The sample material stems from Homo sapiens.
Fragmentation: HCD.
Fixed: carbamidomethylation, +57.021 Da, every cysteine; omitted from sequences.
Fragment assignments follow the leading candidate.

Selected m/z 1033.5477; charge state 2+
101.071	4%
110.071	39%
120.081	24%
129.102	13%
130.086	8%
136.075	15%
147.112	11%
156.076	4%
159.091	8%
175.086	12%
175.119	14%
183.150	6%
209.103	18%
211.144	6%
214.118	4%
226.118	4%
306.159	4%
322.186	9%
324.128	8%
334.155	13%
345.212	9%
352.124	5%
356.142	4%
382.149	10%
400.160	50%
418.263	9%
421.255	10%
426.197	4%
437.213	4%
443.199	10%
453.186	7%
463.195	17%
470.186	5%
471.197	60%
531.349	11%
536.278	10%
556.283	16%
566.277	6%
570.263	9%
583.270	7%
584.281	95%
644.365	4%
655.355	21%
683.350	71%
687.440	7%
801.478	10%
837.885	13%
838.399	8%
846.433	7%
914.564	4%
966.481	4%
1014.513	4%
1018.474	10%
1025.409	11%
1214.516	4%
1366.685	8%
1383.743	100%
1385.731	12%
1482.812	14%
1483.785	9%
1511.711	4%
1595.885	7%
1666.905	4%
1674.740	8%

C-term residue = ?
Lysine, symbol K.

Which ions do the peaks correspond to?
[(147.112, "y1"), (418.263, "y4"), (531.349, "y5"), (687.440, "y7"), (801.478, "y8"), (914.564, "y9"), (1383.743, "y13"), (1482.812, "y14"), (1595.885, "y15"), (400.160, "b3"), (471.197, "b4"), (584.281, "b5"), (683.350, "b6"), (129.102, "y1-H2O"), (130.086, "y1-NH3"), (382.149, "b3-H2O"), (453.186, "b4-H2O"), (443.199, "a4"), (556.283, "a5"), (655.355, "a6"), (209.103, "int. HA"), (322.186, "int. HAL"), (324.128, "int. DHA"), (356.142, "int. PEE"), (421.255, "int. HALV"), (437.213, "int. DHAL"), (470.186, "int. PEEN"), (583.270, "int. PEENI"), (110.071, "Imm-H"), (120.081, "Imm-F")]

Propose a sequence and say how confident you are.
FDHALVPEENINGVISALK, probability 99%